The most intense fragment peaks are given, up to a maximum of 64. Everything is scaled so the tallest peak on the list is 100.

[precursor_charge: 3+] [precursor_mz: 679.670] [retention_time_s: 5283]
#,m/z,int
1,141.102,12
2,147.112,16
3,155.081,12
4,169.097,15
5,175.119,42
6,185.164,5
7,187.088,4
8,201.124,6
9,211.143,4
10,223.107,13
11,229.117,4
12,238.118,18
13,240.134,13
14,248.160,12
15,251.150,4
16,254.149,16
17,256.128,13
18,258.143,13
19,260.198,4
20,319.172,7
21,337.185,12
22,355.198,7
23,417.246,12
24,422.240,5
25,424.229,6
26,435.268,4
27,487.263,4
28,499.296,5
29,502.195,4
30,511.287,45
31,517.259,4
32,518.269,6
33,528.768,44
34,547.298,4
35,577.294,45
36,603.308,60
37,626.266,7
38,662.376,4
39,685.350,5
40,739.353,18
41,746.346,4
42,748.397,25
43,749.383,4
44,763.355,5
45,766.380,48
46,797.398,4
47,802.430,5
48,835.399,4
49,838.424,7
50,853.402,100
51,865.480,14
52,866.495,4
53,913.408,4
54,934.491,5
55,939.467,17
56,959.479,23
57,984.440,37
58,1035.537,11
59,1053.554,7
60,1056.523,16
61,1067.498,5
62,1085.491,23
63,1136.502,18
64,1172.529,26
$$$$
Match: KEPGVPASVSTMSYGELER - very high
Mods: none | Calculated mass: 2035.9885 Da | Share of listed intensity explained: 63% | Backbone bonds with an ion: 11 of 18 | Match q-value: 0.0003 | Source protein: Myosin-14 (Myh14, Q6URW6) | Residues: 222-240 | Protein's organism: Mus musculus | Precursor neutral mass: 2035.988 Da | Residues the ladder does not order: K1-E2, G4-V5, P6-V9, G15-E16, L17-E18
Peak identities: [(155.081, "PG internal"), (169.097, "b3-18(2+)"), (175.119, "y1"), (238.118, "PAS-18 internal"), (240.134, "b2-18"), (254.149, "PGV internal"), (256.128, "PAS internal"), (258.143, "b2"), (337.185, "b3-18"), (355.198, "b3"), (417.246, "y3"), (422.240, "PGVPA internal"), (511.287, "b5"), (518.269, "b11-18(2+)"), (603.308, "y5"), (748.397, "b8-18"), (749.383, "b8-17"), (766.380, "y6"), (835.399, "y7-18"), (853.402, "y7"), (865.480, "b9"), (934.491, "b10-18"), (984.440, "y8"), (1035.537, "b11-18"), (1053.554, "b11"), (1067.498, "y9-18"), (1085.491, "y9"), (1172.529, "y10")]

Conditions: Taxon: Mus musculus. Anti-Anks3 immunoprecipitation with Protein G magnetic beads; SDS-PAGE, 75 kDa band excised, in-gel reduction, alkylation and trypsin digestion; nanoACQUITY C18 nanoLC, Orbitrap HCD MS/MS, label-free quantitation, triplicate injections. Sample details: strain: Pkd1 flox/flox; Pax8rtTA; TetOCre; material: primary kidney cell culture; extract: anti-Anks3 immunoprecipitate, 75 kDa gel band. Digested with trypsin. Spectra were acquired on Q Exactive Plus.